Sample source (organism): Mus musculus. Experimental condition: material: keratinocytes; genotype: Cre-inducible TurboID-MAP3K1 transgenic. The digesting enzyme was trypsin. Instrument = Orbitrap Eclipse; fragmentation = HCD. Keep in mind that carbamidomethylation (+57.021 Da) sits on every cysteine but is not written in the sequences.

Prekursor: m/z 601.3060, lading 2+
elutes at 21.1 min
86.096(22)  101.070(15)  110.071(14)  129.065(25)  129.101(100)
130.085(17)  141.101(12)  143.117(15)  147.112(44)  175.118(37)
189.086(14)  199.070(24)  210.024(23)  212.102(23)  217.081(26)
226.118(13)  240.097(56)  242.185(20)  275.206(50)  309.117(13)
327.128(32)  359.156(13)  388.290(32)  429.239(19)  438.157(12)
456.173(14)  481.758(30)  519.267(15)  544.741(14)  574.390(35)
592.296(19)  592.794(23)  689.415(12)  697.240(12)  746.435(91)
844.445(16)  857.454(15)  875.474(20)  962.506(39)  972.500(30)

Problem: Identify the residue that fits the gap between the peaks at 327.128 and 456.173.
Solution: They sit 129.045 apart, and that matches glutamate (E) (residue mass 129.043).

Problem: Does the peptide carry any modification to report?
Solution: Yes, the peptide bears cyclisation to pyroglutamate on the N-terminus.

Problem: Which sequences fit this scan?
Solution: [Gln->pyro-Glu]-QQSEGDSVIKK (very strong)

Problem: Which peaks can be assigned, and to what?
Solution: 86.096 [imm(L/I)], 101.070 [imm(Q)], 129.101 [y1-H2O], 130.085 [y1-NH3], 147.112 [y1], 189.086 [SE-CO internal], 199.070 [SE-H2O internal], 212.102 [a2], 217.081 [SE internal], 240.097 [b2], 242.185 [IK internal], 275.206 [y2], 309.117 [b3-H2O], 327.128 [b3], 359.156 [GDSV internal], 388.290 [y3], 429.239 [y8-H2O^2], 438.157 [b4-H2O], 456.173 [b4], 481.758 [y9^2], 574.390 [y5], 592.296 [precursor-H2O^2], 592.794 [precursor-NH3^2], 689.415 [y6], 697.240 [b7-H2O], 746.435 [y7], 875.474 [y8], 962.506 [y9]

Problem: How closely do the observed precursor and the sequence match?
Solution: Theoretical m/z 601.3066; mass error -1.0 ppm.

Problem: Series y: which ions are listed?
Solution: y1, y2, y3, y5, y6, y7, y8 and y9.